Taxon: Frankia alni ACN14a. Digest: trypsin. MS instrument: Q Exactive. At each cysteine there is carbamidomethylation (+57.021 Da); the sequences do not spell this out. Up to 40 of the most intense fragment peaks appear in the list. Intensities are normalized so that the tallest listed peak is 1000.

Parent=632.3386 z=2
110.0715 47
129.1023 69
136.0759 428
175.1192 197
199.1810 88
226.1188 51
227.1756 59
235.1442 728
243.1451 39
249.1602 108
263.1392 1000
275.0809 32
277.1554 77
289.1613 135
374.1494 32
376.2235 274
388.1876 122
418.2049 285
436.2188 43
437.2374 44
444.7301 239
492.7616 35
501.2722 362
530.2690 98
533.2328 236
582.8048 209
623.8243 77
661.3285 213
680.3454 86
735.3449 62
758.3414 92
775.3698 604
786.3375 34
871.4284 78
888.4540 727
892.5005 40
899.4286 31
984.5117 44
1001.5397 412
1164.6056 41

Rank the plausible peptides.
#1 VYILNKDEGGR (99%)

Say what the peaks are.
b2 at 263.1392, a2 at 235.1442, y8 at 888.4540, y7 at 775.3698, immonium Y at 136.0759, y9 at 1001.5397, y9^2 at 501.2722, y4 at 418.2049, b3 at 376.2235, y8^2 at 444.7301, y5 at 533.2328, y6 at 661.3285, y10^2 at 582.8048, y1 at 175.1192, y3 at 289.1613, y7^2 at 388.1876, internal-YI-CO at 249.1602, y7-NH3 at 758.3414, internal-IL-CO at 199.1810, y8-NH3 at 871.4284, parent-NH3^2 at 623.8243, internal-YI at 277.1554, internal-IL at 227.1756, y9-NH3 at 984.5117, y8-NH3^2 at 436.2188, y10 at 1164.6056, internal-NK at 243.1451, y9-NH3^2 at 492.7616

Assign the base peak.
You are looking at b2 at m/z 263.1392, which corresponds to the first 2 residues (VY), charge 1+.